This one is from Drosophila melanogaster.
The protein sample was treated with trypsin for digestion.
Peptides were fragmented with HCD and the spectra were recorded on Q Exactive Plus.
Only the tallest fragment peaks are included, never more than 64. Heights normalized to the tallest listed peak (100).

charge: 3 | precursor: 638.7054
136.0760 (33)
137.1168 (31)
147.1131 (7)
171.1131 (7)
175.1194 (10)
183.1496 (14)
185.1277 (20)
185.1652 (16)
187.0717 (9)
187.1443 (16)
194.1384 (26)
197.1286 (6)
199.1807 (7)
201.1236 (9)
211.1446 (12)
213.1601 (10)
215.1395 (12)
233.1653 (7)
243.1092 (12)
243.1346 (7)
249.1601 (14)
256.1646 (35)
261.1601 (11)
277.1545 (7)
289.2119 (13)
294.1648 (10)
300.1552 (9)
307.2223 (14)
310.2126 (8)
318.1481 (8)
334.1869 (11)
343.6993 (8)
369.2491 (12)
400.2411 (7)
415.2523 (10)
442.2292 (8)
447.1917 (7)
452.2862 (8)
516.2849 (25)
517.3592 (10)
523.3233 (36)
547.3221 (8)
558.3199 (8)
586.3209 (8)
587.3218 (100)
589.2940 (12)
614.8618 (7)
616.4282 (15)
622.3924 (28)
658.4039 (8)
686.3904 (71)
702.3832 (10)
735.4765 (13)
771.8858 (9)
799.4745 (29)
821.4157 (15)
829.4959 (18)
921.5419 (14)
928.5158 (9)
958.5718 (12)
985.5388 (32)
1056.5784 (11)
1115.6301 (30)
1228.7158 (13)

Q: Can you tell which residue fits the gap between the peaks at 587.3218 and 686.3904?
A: It works out to 99.0686, which fits valine (V) (residue mass 99.0684).

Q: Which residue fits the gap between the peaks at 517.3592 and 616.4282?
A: The residue mass of valine (V) is 99.0684, which matches the gap of 99.0690.

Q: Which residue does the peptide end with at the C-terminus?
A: The residue is arginine (R).

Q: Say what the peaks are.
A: 185.13 is y(1) +R[Label:13C(6)15N(4)] | 256.16 is y(2) +A | 369.25 is y(3) +I | 516.28 is y(4) +M[Oxidation] | 587.32 is y(5) +A | 294.16 is y(5)^2 | 686.39 is y(6) +V | 343.70 is y(6)^2 | 799.47 is y(7) +L | 400.24 is y(7)^2 | 928.52 is y(8) +E | 985.54 is y(9) +G | 1056.58 is y(10) +A | 194.14 is b(2) +GK[Label:13C(6)15N(2)] | 307.22 is b(3) +L | 517.36 is b(5) +PI | 616.43 is b(6) +V | 1115.63 is b(11) | 558.32 is b(11)^2 | 1228.72 is b(12) +L | 614.86 is b(12)^2 | 452.29 is y(4)-CH4SO | 523.32 is y(5)-CH4SO | 622.39 is y(6)-CH4SO | 735.48 is y(7)-CH4SO | 921.54 is y(9)-CH4SO | 289.21 is b(3)-H2O | 171.11 is internal VA | 183.15 is internal LP-CO | 185.17 is internal IV-CO | 187.07 is internal GE | 211.14 is internal LP | 213.16 is internal IV | 215.14 is internal EL-CO | 243.11 is internal NQ | 243.13 is internal EL | 300.16 is internal GEL | 310.21 is internal PIV | 318.15 is internal VAM[Oxidation]

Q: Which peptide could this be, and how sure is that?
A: GK[Label:13C(6)15N(2)]LPIVNQAGELVAM[Oxidation]IAR[Label:13C(6)15N(4)]
Conf.: very strong, 99%
Lower-ranked matches: none found

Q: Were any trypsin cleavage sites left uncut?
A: None present.

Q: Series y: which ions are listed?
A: y1, y2, y3, y4, y5, y6, y7, y8, y9 and y10.